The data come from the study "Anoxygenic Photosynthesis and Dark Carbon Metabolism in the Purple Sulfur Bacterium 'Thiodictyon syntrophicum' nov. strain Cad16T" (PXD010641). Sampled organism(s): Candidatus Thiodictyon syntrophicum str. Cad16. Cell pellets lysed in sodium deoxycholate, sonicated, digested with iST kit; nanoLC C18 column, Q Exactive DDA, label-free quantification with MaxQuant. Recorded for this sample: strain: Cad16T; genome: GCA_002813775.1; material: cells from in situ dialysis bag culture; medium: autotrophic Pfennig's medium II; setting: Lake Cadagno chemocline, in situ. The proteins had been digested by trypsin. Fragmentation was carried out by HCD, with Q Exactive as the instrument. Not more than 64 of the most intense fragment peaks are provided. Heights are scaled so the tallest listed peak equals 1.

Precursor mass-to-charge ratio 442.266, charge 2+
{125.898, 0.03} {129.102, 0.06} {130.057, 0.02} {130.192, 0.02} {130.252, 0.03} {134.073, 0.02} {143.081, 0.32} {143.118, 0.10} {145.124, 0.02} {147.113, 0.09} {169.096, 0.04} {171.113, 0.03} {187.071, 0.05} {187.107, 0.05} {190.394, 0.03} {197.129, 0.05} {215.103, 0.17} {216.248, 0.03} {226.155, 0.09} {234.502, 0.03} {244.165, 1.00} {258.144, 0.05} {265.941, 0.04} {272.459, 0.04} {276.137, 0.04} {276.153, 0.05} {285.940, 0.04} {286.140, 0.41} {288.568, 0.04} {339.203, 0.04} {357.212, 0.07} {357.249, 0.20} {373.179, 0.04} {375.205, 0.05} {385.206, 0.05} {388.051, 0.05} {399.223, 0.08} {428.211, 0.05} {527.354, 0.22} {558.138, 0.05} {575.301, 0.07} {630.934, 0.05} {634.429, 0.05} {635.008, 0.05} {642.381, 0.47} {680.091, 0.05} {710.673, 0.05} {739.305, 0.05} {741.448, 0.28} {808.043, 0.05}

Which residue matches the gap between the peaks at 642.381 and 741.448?
The residue mass of valine (V) is 99.068, which matches the gap of 99.067.

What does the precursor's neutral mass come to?
The m/z less the proton mass (1.00728), all multiplied by 2, is 882.517 Da.

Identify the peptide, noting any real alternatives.
AAVDAVLPK (confidence 0.99)

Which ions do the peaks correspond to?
[(129.10, "y1-H2O"), (143.08, "b2"), (143.12, "int AV-CO"), (147.11, "y1"), (171.11, "int AV"), (187.07, "int DA"), (187.11, "int VD-CO"), (215.10, "int VD"), (226.16, "y2-H2O"), (244.17, "y2"), (286.14, "int AVD"), (357.25, "y3"), (385.21, "int VDAV"), (399.22, "int DAVL"), (428.21, "b5"), (527.35, "y5"), (642.38, "y6"), (741.45, "y7")]